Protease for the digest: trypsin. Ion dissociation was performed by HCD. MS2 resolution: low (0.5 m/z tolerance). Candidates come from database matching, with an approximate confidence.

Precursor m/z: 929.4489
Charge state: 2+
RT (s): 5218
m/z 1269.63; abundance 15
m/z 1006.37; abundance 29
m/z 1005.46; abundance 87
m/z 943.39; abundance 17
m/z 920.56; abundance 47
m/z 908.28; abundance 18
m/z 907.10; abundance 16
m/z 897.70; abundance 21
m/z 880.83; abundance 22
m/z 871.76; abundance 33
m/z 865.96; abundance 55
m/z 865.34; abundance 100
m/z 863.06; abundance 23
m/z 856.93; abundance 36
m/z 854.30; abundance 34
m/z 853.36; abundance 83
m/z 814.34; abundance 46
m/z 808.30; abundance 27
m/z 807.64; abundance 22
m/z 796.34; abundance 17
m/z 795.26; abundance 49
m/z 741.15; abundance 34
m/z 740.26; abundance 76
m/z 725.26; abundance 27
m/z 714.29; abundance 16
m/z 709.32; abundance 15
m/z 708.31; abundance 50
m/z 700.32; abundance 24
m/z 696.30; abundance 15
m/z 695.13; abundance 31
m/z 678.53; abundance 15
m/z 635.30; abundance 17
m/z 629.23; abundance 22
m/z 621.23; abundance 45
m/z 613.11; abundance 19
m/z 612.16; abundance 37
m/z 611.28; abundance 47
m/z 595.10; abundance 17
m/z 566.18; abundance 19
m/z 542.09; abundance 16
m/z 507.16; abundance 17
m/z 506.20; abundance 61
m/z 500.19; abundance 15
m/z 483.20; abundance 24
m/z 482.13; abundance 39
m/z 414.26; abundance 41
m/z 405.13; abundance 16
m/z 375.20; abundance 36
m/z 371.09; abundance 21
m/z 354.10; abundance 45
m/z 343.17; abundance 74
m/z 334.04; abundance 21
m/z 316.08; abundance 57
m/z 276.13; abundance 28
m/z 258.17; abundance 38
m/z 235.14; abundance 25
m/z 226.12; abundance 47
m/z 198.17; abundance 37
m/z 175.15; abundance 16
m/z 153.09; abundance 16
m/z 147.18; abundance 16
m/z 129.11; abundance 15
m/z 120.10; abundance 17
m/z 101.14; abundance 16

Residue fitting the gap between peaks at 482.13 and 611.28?
Gap of 129.15 observed, consistent with residue mass 129.04 for glutamate (E).

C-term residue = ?
Lysine (K)

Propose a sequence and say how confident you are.
(+57.02)-APQQEELPLSSDMVEK (0.90)

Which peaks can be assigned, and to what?
a1 at 101.14; b1 at 129.11; y1 at 147.18; a2 at 198.17; b2 at 226.12; y2 at 276.13; b3 at 354.10; y3 at 375.20; b4 at 482.13; y4 at 506.20; y4 isotope at 507.16; b5 at 611.28; y5 at 621.23; y6 at 708.31; y6 isotope at 709.32; b6 at 740.26; b6 isotope at 741.15; y7 at 795.26; y7 isotope at 796.34; b7 at 853.36; b7 isotope at 854.30; y15++ at 865.34; y8 at 908.28; precursor-H2O++ at 920.56; y9 at 1005.46; y9 isotope at 1006.37

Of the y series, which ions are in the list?
y1, y2, y3, y4, y5, y6, y7, y8, y9 and y15.

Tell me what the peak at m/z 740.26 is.
Assignment for m/z 740.26: b6, i.e. the first 6 residues (APQQEE), charge 1+.

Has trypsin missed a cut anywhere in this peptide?
No.